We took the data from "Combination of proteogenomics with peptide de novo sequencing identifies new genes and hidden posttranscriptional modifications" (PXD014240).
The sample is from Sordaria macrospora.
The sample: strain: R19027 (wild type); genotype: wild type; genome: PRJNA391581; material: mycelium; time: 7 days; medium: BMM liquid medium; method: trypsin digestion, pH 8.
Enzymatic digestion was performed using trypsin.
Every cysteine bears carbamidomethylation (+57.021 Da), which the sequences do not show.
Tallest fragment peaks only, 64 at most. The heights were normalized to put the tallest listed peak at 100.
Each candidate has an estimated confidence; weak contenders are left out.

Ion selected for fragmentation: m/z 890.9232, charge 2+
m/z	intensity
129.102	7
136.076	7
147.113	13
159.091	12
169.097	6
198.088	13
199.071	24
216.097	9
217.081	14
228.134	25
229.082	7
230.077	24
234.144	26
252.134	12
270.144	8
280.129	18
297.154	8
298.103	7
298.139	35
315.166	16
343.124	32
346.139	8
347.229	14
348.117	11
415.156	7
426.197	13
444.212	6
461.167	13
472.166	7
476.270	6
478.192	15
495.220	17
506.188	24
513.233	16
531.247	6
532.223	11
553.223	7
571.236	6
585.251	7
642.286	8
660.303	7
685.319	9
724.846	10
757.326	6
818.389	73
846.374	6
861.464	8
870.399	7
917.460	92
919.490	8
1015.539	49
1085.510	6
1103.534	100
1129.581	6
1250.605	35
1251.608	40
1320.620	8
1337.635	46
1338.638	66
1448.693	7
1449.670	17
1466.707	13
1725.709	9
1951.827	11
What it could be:
- ESVQSFWVN(-17.03)GSTEISK [fair]
Neutral mass: 1779.832 Da
Assigned peaks:
  147.113 y1
  234.144 y2
  347.229 y3
  476.270 y4
  818.389 y8
  917.460 y9
  1103.534 y10
  1250.605 y11
  1337.635 y12
  217.081 b2
  444.212 b4
  531.247 b5
  129.102 y1-H2O
  1320.620 y12-NH3
  724.846 y13-NH3(2+)
  199.071 b2-H2O
  298.139 b3-H2O
  426.197 b4-H2O
  513.233 b5-H2O
  660.303 b6-H2O
  846.374 b7-H2O
  198.088 internal QS-H2O
  216.097 internal QS
  228.134 internal VQ
  297.154 internal SVQ-H2O
  315.166 internal SVQ
  343.124 internal N(-17.03)GST
  159.091 immonium W
  1251.608 y11+i
  1338.638 y12+i